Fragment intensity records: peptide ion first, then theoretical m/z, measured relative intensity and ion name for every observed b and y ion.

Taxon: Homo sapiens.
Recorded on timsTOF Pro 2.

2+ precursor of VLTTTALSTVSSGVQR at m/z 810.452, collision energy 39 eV
303.178 23 y2
314.207 38 b3
402.246 32 y3
459.267 12 y4
516.303 38 b5
546.299 22 y5
587.340 20 b6
633.331 100 y6
700.424 26 b7
732.400 27 y7
833.448 33 y8
920.480 60 y9
1033.564 54 y10
1104.601 23 y11
1205.648 19 y12
1306.696 31 y13
1407.744 31 y14

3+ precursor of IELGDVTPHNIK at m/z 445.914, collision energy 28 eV
304.679 40 y5(2+)
374.240 26 y3
462.251 48 y8(2+)
490.762 21 y9(2+)
511.299 65 y4
528.266 33 b5
547.304 33 y10(2+)
608.352 100 y5
709.399 8 y6
923.495 28 y8
980.516 9 y9

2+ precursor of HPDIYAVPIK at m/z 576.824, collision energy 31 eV
260.197 34 y2
357.250 100 y3
690.419 38 y6
697.330 11 b6
796.399 20 b7
1015.582 10 y9

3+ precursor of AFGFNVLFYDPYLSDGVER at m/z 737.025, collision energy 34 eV
276.134 75 b3
388.201 54 y7(2+)
460.251 54 y4
518.259 87 y9(2+)
575.278 83 y5
662.310 100 y6
775.394 18 y7
896.466 13 b8
1035.510 43 y9
1059.530 32 b9
1150.537 49 y10
1434.673 16 b12

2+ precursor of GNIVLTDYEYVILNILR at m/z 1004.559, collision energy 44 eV
497.308 85 b5
515.330 81 y4
628.414 98 y5
741.498 83 y6
1005.489 90 b9
1267.620 100 b11
1511.810 69 y12

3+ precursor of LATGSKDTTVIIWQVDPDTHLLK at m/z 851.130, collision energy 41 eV
286.176 99 b3
412.237 64 y7(2+)
438.227 70 b9(2+)
510.340 57 y4
544.303 83 b11(2+)
558.325 100 b6
600.845 68 b12(2+)
611.388 82 y5
676.354 61 y11(2+)
693.885 49 b13(2+)
774.399 36 b8
823.467 14 y7
875.447 80 b9
938.494 62 y8
974.515 62 b10
1037.563 33 y9
1087.599 59 b11
1165.621 30 y10
1200.683 61 b12
1351.700 42 y11
1464.785 16 y12

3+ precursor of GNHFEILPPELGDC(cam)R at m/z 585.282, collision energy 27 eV
335.150 13 y2
423.692 100 y7(2+)
456.199 17 b4
472.219 68 y8(2+)
507.198 32 y4
585.242 88 b5
620.282 61 y5
698.326 74 b6
710.349 61 b13(2+)
749.325 34 y6
811.410 77 b7
846.377 43 y7
943.430 54 y8

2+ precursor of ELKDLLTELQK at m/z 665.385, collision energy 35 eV
275.171 77 y2
371.229 68 b3
388.255 53 y3
486.256 18 b4
517.298 34 y4
599.340 94 b5
618.346 86 y5
712.424 33 b6
731.430 94 y6
813.472 92 b7
844.514 100 y7
942.514 37 b8
959.541 48 y8
1055.598 14 b9
1087.636 48 y9

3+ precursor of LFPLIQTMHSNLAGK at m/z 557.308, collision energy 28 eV
204.134 38 y2
275.171 12 y3
388.255 66 y4
479.742 30 y9(2+)
502.298 9 y5
543.772 42 y10(2+)
589.330 21 y6
600.314 39 y11(2+)
656.856 100 y12(2+)
705.382 32 y13(2+)
726.389 19 y7
857.430 66 y8
958.477 50 y9
1086.536 21 y10
1312.704 23 y12

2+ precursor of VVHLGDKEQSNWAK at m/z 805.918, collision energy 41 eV
336.203 53 b3
404.229 72 y3
449.287 32 b4
506.309 30 b5
518.272 11 y4
605.304 54 y5
621.336 26 b6
733.363 21 y6
749.430 100 b7
862.405 36 y7
990.500 49 y8
1006.532 34 b9
1105.527 32 y9
1162.549 20 y10
1207.607 11 b11
1275.633 51 y11
1393.686 55 b12
1412.692 31 y12
1464.723 22 b13